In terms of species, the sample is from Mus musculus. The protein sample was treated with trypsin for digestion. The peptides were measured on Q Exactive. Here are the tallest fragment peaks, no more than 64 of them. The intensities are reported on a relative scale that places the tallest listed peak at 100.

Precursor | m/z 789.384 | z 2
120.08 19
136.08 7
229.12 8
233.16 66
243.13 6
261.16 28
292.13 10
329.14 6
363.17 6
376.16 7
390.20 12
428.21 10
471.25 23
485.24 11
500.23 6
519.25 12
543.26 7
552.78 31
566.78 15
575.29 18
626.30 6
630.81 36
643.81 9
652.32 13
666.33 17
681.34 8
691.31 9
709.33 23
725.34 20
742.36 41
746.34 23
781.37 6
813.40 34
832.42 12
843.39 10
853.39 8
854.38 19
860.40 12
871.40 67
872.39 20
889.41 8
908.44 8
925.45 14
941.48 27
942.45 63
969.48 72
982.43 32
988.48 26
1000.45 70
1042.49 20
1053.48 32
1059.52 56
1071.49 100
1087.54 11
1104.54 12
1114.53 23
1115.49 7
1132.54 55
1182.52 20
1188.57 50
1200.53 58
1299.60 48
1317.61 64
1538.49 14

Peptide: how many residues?
Residue count: 13.

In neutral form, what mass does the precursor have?
1576.753 Da, obtained as 2 × (m/z − 1.00728).

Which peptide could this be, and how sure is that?
FLEEAKNHYQAEV
ID confidence: 99%

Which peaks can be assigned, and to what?
746.34 y6
860.40 y7
988.48 y8
1059.52 y9
1188.57 y10
1317.61 y11
261.16 b2
390.20 b3
519.25 b4
832.42 b7
969.48 b8
485.24 b8++
1132.54 b9
566.78 b9++
630.81 b10++
666.33 b11++
229.12 y2-H2O
428.21 y4-H2O
1042.49 y9-NH3
1299.60 y11-H2O
1114.53 b9-H2O
233.16 a2
941.48 a8
243.13 int(LE)
292.13 int(YQ)
329.14 int(QAE)
363.17 int(YQA)
500.23 int(HYQA)
120.08 F immonium
136.08 Y immonium